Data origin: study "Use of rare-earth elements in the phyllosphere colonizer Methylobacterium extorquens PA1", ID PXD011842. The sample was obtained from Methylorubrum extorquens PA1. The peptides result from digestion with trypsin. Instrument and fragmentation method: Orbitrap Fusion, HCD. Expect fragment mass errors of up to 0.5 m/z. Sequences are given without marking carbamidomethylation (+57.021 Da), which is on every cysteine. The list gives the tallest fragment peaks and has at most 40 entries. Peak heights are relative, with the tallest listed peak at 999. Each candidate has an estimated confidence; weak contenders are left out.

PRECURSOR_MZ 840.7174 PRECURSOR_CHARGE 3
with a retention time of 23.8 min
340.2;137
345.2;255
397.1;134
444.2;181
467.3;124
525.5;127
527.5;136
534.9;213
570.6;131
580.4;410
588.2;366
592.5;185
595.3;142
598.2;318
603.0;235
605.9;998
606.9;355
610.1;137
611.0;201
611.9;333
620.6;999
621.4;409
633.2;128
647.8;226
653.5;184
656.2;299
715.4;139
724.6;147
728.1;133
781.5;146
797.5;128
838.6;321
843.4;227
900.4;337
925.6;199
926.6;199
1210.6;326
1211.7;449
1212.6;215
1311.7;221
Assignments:
mz,ion
653.5,y6
724.6,y7 +A
781.5,y8 +G
838.6,y9 +G
925.6,y10 +S
1210.6,y13 +PST
605.9,y13(2+)
715.4,b6
843.4,b8 +AG
900.4,b9 +G
534.9,b11(2+) +PA
620.6,b13(2+) +NG
656.2,b14(2+) +A
444.2,a4
Proposed sequence: ADERQDAGGPANGAPSTSGGAYSQGAK (prob. 90%)
Modified residues: none | Theoretical neutral mass: 2519.1273 Da | Precursor mass error: +1.2 ppm | Explained intensity: 45% | Measured neutral mass: 2519.130 Da